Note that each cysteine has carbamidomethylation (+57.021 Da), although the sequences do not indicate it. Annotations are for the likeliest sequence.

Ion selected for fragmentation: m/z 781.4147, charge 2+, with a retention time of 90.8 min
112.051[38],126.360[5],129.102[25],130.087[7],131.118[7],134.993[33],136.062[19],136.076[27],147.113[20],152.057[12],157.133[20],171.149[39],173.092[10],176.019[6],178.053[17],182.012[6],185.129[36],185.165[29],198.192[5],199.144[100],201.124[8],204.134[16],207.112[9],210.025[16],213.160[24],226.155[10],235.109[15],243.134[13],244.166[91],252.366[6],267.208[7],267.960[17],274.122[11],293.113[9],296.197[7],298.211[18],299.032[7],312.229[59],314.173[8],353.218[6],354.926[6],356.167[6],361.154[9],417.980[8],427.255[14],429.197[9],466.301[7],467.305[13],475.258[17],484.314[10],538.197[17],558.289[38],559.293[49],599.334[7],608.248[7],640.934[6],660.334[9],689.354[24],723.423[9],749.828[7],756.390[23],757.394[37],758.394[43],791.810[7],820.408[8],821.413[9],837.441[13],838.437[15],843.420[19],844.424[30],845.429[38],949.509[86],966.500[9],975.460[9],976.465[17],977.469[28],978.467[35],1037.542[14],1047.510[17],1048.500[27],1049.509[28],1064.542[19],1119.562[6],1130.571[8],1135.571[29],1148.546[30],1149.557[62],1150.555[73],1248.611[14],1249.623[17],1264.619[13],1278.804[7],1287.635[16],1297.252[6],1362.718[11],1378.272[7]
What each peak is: y1 +K = 147.113, y6 = 723.423, y8 +PE = 949.509, y8^2+ = 475.258, y9 +D = 1064.542, y10 +A = 1135.571, y11 +E = 1264.619, y12^2+ +L = 689.354, b2 +AL = 185.129, b3 +L = 298.211, b4 +E = 427.255, y1-18 = 129.102, y1-17 = 130.087, y9-17 = 1047.510, b8-18 = 821.413, a2 = 157.133, LEA internal = 314.173, LEAD internal = 429.197, Imm-Y = 136.076
Suggested sequence: ALLEADPEYRGSLK
Chance of being right: 0.99
Error: +0.0 ppm
Bonds covered: 7 of 13
Protein: Small ribosomal subunit protein uS9 (rpsI, P66645)
Position in protein: 86-99
Species: Staphylococcus aureus

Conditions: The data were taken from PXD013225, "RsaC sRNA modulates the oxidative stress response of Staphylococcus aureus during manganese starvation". Material from Staphylococcus aureus was analysed. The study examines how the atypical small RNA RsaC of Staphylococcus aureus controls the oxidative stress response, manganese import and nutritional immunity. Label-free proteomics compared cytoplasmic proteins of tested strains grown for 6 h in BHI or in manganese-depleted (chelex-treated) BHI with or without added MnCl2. Proteins were subjected to digestion with trypsin.